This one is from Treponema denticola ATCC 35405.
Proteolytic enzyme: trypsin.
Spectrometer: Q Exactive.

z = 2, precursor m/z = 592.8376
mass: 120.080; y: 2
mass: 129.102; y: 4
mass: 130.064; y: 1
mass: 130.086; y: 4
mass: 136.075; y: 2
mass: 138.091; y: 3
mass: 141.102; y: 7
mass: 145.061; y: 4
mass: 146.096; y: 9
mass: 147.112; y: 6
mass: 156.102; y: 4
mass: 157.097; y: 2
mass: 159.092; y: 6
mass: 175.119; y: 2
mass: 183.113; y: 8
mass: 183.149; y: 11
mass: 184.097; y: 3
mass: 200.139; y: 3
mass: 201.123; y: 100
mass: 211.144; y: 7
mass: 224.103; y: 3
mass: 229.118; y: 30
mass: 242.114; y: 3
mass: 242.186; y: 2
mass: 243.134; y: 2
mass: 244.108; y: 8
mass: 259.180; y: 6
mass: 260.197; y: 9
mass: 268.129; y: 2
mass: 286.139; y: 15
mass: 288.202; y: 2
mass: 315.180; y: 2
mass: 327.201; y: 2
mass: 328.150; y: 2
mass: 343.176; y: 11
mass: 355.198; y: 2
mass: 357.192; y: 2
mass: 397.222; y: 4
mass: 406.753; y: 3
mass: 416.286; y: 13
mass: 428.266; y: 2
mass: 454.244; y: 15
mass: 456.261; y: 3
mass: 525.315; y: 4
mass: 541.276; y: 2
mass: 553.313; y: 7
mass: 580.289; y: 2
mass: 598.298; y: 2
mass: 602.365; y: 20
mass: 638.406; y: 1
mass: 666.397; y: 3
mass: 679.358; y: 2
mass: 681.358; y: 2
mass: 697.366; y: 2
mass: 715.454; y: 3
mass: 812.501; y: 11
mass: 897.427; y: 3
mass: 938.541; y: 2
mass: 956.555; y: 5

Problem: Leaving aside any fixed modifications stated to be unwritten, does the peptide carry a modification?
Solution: No, none to report.

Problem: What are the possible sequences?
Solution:
  DLGSPIWGVLK [99%]

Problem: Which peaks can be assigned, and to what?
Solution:
201.123,a2
229.118,b2
602.365,y5
286.139,b3
454.244,int. PIWG
416.286,y4
343.176,int. WGV
812.501,y7
183.149,int. PI-CO
260.197,y2
244.108,int. WG
553.313,int. PIWGV
211.144,int. PI
147.112,y1
159.092,immonium W
956.555,y9
145.061,int. GS
129.102,y1-H2O
397.222,int. PIW
130.086,y1-NH3
715.454,y6
666.397,int. PIWGVL
224.103,int. GSP-H2O
406.753,y7 2+
242.114,int. GSP
456.261,int. IWGV
357.192,int. IWG
355.198,int. LGSP
268.129,b3-H2O
242.186,y2-H2O
938.541,y9-H2O
157.097,int. GV